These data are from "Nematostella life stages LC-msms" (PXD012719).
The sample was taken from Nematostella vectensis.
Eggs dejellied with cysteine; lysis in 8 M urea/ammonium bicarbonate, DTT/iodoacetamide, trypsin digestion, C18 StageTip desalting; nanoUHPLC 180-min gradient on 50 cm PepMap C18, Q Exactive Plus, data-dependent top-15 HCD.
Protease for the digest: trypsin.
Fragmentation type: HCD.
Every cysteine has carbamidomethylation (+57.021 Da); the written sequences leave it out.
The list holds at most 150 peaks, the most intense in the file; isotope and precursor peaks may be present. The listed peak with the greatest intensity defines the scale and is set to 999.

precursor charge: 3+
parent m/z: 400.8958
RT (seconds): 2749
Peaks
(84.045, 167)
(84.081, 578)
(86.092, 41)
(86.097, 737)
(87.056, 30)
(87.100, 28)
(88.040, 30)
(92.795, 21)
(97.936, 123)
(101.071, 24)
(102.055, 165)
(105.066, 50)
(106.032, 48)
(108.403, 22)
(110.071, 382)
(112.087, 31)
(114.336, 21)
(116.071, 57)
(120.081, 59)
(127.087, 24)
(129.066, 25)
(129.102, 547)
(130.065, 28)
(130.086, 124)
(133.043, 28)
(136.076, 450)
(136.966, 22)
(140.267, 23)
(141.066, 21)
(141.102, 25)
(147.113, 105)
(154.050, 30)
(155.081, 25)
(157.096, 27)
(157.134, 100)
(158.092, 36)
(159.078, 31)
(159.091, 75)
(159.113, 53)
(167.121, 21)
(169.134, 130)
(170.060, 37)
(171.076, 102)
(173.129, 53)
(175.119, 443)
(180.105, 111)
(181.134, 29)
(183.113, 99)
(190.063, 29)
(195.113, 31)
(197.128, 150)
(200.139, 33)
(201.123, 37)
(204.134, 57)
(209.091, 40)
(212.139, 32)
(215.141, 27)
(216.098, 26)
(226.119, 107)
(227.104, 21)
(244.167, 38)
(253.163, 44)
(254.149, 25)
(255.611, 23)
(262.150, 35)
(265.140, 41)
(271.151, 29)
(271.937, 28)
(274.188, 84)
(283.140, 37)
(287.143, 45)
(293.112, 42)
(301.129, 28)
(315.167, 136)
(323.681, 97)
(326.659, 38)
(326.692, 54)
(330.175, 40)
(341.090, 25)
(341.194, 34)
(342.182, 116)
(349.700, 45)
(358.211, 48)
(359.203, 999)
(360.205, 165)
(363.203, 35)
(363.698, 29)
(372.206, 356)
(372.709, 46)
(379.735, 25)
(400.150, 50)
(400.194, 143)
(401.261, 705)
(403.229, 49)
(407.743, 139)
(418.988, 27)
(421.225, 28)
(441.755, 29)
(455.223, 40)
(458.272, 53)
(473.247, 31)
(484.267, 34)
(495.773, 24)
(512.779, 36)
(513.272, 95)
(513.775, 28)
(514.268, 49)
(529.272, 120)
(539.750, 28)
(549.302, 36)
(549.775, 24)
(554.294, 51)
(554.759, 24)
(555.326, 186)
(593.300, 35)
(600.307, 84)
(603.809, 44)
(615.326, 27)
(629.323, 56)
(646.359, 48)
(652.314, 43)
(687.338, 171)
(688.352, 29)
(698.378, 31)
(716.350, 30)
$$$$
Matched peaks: [(175.119, "y1 +R"), (262.150, "y2 +S"), (359.203, "y3 +P"), (180.105, "y3(2+)"), (458.272, "y4 +V"), (555.326, "y5 +P"), (326.692, "y6(2+) +P"), (129.102, "b2(2+) +KK"), (549.302, "b4 +YE"), (646.359, "b5 +P"), (323.681, "b5(2+)"), (372.206, "b6(2+) +P"), (158.092, "y1-NH3"), (341.194, "y3-H2O"), (403.229, "b3-NH3"), (629.323, "b5-NH3"), (315.167, "b5-NH3(2+)"), (363.203, "b6-H2O(2+)"), (363.698, "b6-NH3(2+)"), (84.045, "E-H2O immonium"), (84.081, "K-NH3 immonium"), (102.055, "E immonium"), (112.087, "R-NH3 immonium"), (136.076, "Y immonium"), (360.205, "y3 M+1"), (372.709, "b6(2+) M+1")]
Rank 1: KKYEPPVPSR 99%
Mods: none
Theoretical neutral mass: 1199.6663 Da
Intensity explained: 43%
Cleavages seen: 7 of 9
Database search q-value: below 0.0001
Residues the ladder does not order: Y3-E4